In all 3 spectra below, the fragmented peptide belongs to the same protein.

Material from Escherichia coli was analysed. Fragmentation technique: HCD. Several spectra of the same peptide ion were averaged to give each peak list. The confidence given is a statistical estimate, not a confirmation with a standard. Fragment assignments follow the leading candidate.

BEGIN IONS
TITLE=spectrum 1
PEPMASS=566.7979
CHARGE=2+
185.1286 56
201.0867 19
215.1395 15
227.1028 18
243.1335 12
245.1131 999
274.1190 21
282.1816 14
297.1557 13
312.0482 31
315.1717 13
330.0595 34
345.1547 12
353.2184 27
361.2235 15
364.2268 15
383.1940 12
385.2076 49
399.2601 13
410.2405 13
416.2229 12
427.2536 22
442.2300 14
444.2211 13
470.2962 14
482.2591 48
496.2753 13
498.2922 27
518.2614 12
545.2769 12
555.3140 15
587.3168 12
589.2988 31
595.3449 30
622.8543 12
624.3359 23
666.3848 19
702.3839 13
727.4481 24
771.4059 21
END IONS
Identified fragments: 245.1131 y2+ +PE; 185.1286 b2+ +IA; 427.2536 b4+ +EL; 498.2922 b5+ +A; 555.3140 b6+ +G; 702.3839 b7+ +F; 227.1028 y2-H2O+; 771.4059 b8-H2O+; 399.2601 a4+; 470.2962 a5+; 201.0867 int. AE; 215.1395 int. EL-CO; 243.1335 int. EL; 385.2076 int. AELA
Peptide call: IAELAGFSVPE - almost certain, 99%

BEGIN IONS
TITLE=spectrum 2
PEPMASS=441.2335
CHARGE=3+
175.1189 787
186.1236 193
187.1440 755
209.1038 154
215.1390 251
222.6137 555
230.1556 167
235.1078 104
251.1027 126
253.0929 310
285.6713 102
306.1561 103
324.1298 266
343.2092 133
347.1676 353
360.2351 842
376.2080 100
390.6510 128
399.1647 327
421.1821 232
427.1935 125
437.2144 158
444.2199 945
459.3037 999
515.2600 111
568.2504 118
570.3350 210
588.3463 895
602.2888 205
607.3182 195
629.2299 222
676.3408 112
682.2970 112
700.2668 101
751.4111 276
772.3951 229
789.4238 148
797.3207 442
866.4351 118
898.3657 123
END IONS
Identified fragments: 175.1189 y1+ +R; 347.1676 y3+ +GD; 444.2199 y4+ +P; 222.6137 y4++; 515.2600 y5+ +A; 602.2888 y6+ +S; 772.3951 y8+ +GL; 437.2144 b4+; 607.3182 b6+ +LG; 427.1935 y4-NH3+; 789.4238 b8-H2O+; 324.1298 int. ADH
Peptide call: IADHLGLSAPGDR - almost certain, 99%

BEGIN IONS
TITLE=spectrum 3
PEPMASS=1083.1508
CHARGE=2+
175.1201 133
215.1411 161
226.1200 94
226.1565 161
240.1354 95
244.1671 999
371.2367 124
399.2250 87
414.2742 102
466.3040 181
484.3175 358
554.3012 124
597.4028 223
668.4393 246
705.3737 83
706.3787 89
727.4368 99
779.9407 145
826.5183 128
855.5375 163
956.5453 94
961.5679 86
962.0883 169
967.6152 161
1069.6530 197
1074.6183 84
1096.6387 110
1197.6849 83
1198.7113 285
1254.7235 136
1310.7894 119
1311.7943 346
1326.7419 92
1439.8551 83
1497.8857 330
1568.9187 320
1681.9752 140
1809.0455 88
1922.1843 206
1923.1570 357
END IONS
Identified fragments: 244.1671 y2+ +PK; 414.2742 y4+ +GI; 727.4368 y7+ +AEL; 855.5375 y8+ +K; 1069.6530 y10+ +TL; 1198.7113 y11+ +E; 1311.7943 y12+ +L; 1497.8857 y13+ +W; 1568.9187 y14+ +A; 1681.9752 y15+ +L; 1923.1570 y17+ +KL; 962.0883 y17++; 371.2367 b3+ +IEK; 484.3175 b4+ +L; 597.4028 b5+ +L; 668.4393 b6+ +A; 967.6152 b8+ +WL; 1096.6387 b9+ +E; 1197.6849 b10+ +T; 1310.7894 b11+ +L; 1809.0455 b16+; 1922.1843 b17+ +I; 961.5679 b17++; 226.1565 y2-H2O+; 466.3040 b4-H2O+; 215.1411 a2+; 1074.6183 parent-NH3++
Peptide call: IEKLLAWLETLKAELGIPK - almost certain, 99%

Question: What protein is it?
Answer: Bifunctional aldehyde-alcohol dehydrogenase AdhE (adhE, P0A9Q7).

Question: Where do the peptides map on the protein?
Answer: IAELAGFSVPE (304-314), IADHLGLSAPGDR (778-790), IEKLLAWLETLKAELGIPK (795-813).

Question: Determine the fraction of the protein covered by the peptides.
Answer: 43 of 891 amino acid residues (5%).